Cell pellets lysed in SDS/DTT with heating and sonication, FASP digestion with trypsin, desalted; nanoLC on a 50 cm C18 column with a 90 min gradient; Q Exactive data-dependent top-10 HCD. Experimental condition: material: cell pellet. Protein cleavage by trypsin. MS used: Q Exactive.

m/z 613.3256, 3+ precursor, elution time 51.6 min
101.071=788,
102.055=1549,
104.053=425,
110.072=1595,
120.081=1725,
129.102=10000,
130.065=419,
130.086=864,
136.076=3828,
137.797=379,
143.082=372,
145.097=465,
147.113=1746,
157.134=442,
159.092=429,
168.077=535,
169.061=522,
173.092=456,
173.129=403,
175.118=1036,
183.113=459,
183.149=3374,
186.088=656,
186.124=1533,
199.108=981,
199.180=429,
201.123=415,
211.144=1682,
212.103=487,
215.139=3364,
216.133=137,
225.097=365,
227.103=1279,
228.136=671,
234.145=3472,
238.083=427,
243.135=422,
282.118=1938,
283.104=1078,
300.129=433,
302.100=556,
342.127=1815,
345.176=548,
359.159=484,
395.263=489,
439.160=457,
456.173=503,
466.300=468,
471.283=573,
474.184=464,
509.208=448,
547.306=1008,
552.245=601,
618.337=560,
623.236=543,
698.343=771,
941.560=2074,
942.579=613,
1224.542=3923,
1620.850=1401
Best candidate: QGNPEDAGKPIIAALESK
Confidence in the match: fairly confident
Runners-up: -
PTMs: none
Monoisotopic mass: 1836.9581 Da
Identified fragments:
129.102	y1-H2O
234.145	y2
941.560	y9
282.118	b3-H2O
342.127	int PED
147.113	y1
102.055	immonium E
283.104	b3-NH3
547.306	y5
130.086	y1-NH3
101.071	a1
186.088	b2
471.283	y9++
618.337	y6
345.176	y3-H2O
623.236	b6-H2O
168.077	b2-H2O
169.061	b2-NH3
456.173	int NPED
395.263	int PIIA
466.300	int PIIAA
173.092	y3-H2O++
509.208	b5-NH3
300.129	b3
216.133	y2-H2O